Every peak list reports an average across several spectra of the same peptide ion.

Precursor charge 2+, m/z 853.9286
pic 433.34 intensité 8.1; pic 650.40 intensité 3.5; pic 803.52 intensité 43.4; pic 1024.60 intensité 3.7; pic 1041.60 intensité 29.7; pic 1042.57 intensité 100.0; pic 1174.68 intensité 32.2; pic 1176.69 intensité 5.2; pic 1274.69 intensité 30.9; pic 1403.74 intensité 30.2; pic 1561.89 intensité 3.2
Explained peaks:
  1174.68 y11
  1041.60 y10-18
  1042.57 y10-17
  1403.74 a11
Suggested sequence: (itraq8)-EVDQEPSGEGVTR [0.60]; else other [0.40]

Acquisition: Source organism: Arabidopsis thaliana. Peptides were fragmented with CID. Fragment masses are of low resolution, good to about 0.5 m/z.